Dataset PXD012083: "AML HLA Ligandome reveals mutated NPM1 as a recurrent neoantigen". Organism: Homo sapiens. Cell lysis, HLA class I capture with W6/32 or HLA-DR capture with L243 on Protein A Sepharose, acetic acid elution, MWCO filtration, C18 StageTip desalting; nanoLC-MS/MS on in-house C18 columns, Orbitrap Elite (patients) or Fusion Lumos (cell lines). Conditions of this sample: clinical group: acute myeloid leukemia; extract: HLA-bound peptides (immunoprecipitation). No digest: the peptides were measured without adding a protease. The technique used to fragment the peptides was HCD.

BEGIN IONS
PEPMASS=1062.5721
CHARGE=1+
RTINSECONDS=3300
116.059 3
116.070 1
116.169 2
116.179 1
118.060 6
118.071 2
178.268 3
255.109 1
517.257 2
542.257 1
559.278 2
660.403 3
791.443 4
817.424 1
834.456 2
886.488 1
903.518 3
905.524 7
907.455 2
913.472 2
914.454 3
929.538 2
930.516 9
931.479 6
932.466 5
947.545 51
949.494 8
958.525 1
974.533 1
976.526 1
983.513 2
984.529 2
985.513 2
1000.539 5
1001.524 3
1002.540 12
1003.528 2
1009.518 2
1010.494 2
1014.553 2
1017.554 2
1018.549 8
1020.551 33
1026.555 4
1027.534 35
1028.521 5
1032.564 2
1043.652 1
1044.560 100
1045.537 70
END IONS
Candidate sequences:
1) DRMRLSTAL, 99%
Elemental formula: C43H79N15O14S
Cleavages seen: 5 of 8
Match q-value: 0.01
Protein match: Centromere protein H (CENPH, Q9H3R5)
Position in protein: 104-112
Taxon: Homo sapiens
Order not shown by the fragments: L5-A8
Peaks accounted for: 542.257 is b_4-NH3, 559.278 is b_4, 660.403 is y_6, 791.443 is y_7, 913.472 is b_8-H2O, 914.454 is b_8-NH3, 929.538 is y_8-H2O, 930.516 is y_8-NH3, 931.479 is b_8, 947.545 is y_8, 1044.560 is prec-H2O, 1045.537 is prec-NH3